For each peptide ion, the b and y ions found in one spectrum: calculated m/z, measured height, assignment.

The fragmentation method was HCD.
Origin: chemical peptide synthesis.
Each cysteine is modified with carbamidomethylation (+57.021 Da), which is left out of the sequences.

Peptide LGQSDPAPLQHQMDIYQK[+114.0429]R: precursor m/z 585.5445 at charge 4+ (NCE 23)
171.113(80) (b2)
175.119(40) (y1)
299.171(120) (b3)
354.693(130) (y4(2+))
386.203(40) (b4)
411.235(50) (y5(2+))
417.257(90) (y2)
501.230(360) (b5)
525.268(40) (y11(3+))
545.315(230) (y3)
557.619(370) (y12(3+))
572.791(40) (b11(2+))
581.298(160) (y13(3+))
598.283(190) (b6)
613.649(579) (y14(3+))
651.992(80) (y15(3+))
666.828(60) (y9(2+))
669.320(190) (b7)
681.002(130) (y16(3+))
708.379(210) (y4)
722.353(40) (b18(3+))
723.688(50) (y17(3+))
730.857(80) (y10(2+))
742.695(170) (y18(3+))
759.854(160) (b14(2+))
787.399(100) (y11(2+))
816.396(190) (b15(2+))
835.925(999) (y12(2+))
919.970(170) (y14(2+))
1021.000(80) (y16(2+))

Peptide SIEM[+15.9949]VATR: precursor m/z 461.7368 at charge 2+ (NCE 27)
175.119(130) (y1)
201.123(280) (b2)
276.167(120) (y2)
297.157(20) (y5(2+))
330.166(50) (b3)
347.204(270) (y3)
361.679(110) (y6(2+))
418.221(30) (y7(2+))
446.272(260) (y4)
477.201(50) (b4)
576.270(10) (b5)
593.308(260) (y5)
722.350(999) (y6)
835.434(10) (y7)

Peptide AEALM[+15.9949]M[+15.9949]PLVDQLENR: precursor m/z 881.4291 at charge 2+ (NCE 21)
175.119(50) (y1)
272.124(150) (b3)
289.162(150) (y2)
385.208(100) (b4)
418.204(150) (y3)
531.289(100) (y4)
532.244(200) (b5)
659.347(150) (y5)
679.279(450) (b6)
689.329(400) (y11(2+))
745.871(300) (y12(2+))
774.374(549) (y6)
781.389(400) (y13(2+))
873.442(300) (y7)
889.416(150) (b8)
988.484(250) (b9)
1083.579(999) (y9)
1103.511(50) (b10)
1230.615(350) (y10)
1344.654(50) (b12)
1377.650(200) (y11)

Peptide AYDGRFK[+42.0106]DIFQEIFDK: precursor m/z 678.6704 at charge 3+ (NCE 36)
147.113(360) (y1)
235.108(300) (b2)
262.140(569) (y2)
409.208(699) (y3)
522.292(330) (y4)
651.335(300) (y5)
779.393(230) (y6)
842.938(190) (y13(2+))
880.431(60) (b7)
900.452(430) (y14(2+))
926.462(360) (y7)
981.983(70) (y15(2+))
995.458(999) (b8)
1039.546(90) (y8)
1108.542(210) (b9)
1154.573(70) (y9)
1255.611(70) (b10)

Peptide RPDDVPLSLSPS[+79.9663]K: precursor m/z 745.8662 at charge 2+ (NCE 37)
147.113(509) (y1)
254.161(140) (b2)
369.188(350) (b3)
440.730(90) (b8(2+))
484.215(839) (b4)
583.283(460) (b5)
793.420(240) (b7)
880.452(500) (b8)
993.536(220) (b9)
1080.568(999) (b10)

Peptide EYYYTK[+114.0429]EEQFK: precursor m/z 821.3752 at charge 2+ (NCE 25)
147.113(120) (y1)
293.113(559) (b2)
294.181(200) (y2)
422.240(110) (y3)
456.177(310) (b3)
461.735(20) (y6(2+))
512.259(130) (y7(2+))
551.282(170) (y4)
593.791(280) (y8(2+))
619.240(50) (b4)
675.322(699) (y9(2+))
680.325(360) (y5)
720.288(40) (b5)
756.854(100) (y10(2+))
922.463(480) (y6)
962.425(30) (b6)
1023.511(999) (y7)
1091.468(30) (b7)
1186.574(799) (y8)
1220.511(30) (b8)
1348.569(30) (b9)
1349.637(340) (y9)
1495.638(20) (b10)

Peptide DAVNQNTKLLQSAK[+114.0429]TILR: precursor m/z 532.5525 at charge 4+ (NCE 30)
175.119(330) (y1)
187.071(999) (b2)
286.140(160) (b3)
288.203(270) (y2)
372.740(260) (y5(2+))
401.287(140) (y3)
408.259(90) (y6(2+))
451.775(200) (y7(2+))
502.335(719) (y4)
572.346(90) (y9(2+))
576.676(340) (y14(3+))
614.690(909) (y15(3+))
647.713(579) (y16(3+))
743.459(210) (y12(2+))
744.473(480) (y5)
800.481(769) (y13(2+))
815.510(210) (y6)
864.510(240) (y14(2+))
902.542(450) (y7)
921.531(110) (y15(2+))
1030.600(190) (y8)

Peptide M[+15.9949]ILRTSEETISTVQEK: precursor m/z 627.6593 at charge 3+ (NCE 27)
147.113(30) (y1)
261.127(70) (b2)
276.155(40) (y2)
346.185(10) (y6(2+))
359.699(10) (b6(2+))
374.211(30) (b3)
402.727(30) (y7(2+))
404.214(60) (y3)
424.221(70) (b7(2+))
453.251(10) (y8(2+))
488.742(190) (b8(2+))
503.282(90) (y4)
539.266(220) (b9(2+))
595.808(30) (b10(2+))
604.330(200) (y5)
639.324(30) (b11(2+))
691.362(999) (y6)
718.392(40) (b6)
754.384(40) (y13(2+))
804.446(220) (y7)
810.926(180) (y14(2+))
847.434(110) (b7)
867.468(20) (y15(2+))
905.494(120) (y8)
976.477(170) (b8)
1034.536(40) (y9)
1077.525(230) (b9)
1190.609(20) (b10)

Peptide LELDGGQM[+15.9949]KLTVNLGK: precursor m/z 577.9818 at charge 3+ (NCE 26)
204.134(30) (y2)
243.134(360) (b2)
317.218(20) (y3)
356.218(20) (b3)
431.261(30) (y4)
471.245(10) (b4)
530.330(20) (y5)
602.840(20) (y11(2+))
631.350(230) (y12(2+))
688.864(320) (y13(2+))
744.461(30) (y7)
745.406(999) (y14(2+))
809.927(220) (y15(2+))

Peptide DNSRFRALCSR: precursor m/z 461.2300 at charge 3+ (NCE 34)
175.119(419) (y1)
211.594(32) (y3(2+))
230.077(161) (b2)
262.151(161) (y2)
268.136(32) (y4(2+))
381.706(161) (y6(2+))
388.694(226) (b6(2+))
422.182(644) (y3)
455.240(999) (y7(2+))
473.210(64) (b4)
480.754(97) (b8(2+))
535.266(290) (y4)
560.769(97) (b9(2+))
604.285(129) (b10(2+))
606.303(322) (y5)

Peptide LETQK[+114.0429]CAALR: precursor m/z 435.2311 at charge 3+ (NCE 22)
175.119(70) (y1)
243.134(380) (b2)
288.203(70) (y2)
295.658(50) (y5(2+))
344.182(40) (b3)
357.693(80) (b5(2+))
359.240(230) (y3)
416.727(190) (y6(2+))
430.277(350) (y4)
437.708(30) (b6(2+))
472.240(140) (b4)
480.756(70) (y7(2+))
531.280(999) (y8(2+))
590.308(270) (y5)
595.801(310) (y9(2+))
714.378(20) (b5)
832.446(130) (y6)

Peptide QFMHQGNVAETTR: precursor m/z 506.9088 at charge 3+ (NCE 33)
175.119(150) (y1)
276.134(20) (b2)
276.167(70) (y2)
289.151(10) (y5(2+))
377.214(370) (y3)
407.175(10) (b3)
422.182(30) (b7(2+))
471.716(10) (b8(2+))
488.246(130) (y9(2+))
506.257(859) (y4)
544.234(50) (b4)
556.776(70) (y10(2+))
577.294(999) (y5)
622.296(30) (y11(2+))
676.362(160) (y6)
695.830(10) (y12(2+))
729.314(20) (b6)
790.405(60) (y7)
843.357(60) (b7)
847.427(130) (y8)
942.425(10) (b8)
975.485(60) (y9)

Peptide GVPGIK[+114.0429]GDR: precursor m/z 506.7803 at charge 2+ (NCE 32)
157.097(20) (b2)
175.119(30) (y1)
347.167(30) (y3)
428.735(999) (y7(2+))
589.305(50) (y4)
702.389(20) (y5)
759.411(90) (y6)
856.464(160) (y7)

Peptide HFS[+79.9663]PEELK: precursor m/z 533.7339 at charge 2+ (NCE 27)
147.113(769) (y1)
260.197(999) (y2)
285.135(809) (b2)
389.239(220) (y3)
452.133(270) (b3)
518.282(30) (y4)
615.335(809) (y5)
678.228(230) (b5)
782.333(220) (y6)
807.271(839) (b6)
920.355(280) (b7)
929.402(240) (y7)